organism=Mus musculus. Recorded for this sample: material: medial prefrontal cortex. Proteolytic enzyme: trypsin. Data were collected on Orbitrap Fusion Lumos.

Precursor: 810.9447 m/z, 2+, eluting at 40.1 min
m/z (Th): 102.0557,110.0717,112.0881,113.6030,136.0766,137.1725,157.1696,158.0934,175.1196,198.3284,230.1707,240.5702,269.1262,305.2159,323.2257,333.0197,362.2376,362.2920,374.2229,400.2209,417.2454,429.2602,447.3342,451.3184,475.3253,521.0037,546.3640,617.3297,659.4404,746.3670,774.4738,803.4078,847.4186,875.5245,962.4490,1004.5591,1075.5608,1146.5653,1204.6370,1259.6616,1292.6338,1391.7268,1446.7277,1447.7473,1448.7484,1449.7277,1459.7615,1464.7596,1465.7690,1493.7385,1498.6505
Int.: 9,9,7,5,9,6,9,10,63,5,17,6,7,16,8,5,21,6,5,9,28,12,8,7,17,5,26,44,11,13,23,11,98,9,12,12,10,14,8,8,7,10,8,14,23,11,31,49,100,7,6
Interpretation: (tmtpro)-GLALDTEAELER
Assignment confidence: 99%
Modifications: a TMTpro tag on the N-terminus
Elemental formula: C63[13C]7H118N16[15N]2O25
Theoretical neutral mass: 1619.8691 Da
Error: +3.5 ppm
Backbone bonds with an ion: 9 of 11
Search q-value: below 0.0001
Measured neutral mass: 1619.875 Da
Order not fixed by the main ion series: A8-E9, L10-E11
Interpreted peaks: 102.0557 -> immonium E; 112.0881 -> immonium R-NH3; 158.0934 -> y1-NH3; 175.1196 -> y1; 305.2159 -> intact tag; 362.2376 -> b1; 400.2209 -> y3-NH3; 417.2454 -> y3; 475.3253 -> b2; 546.3640 -> b3; 617.3297 -> y5; 659.4404 -> b4; 746.3670 -> y6; 774.4738 -> b5; 847.4186 -> y7; 875.5245 -> b6; 962.4490 -> y8; 1004.5591 -> b7; 1146.5653 -> y10; 1204.6370 -> b9; 1259.6616 -> y11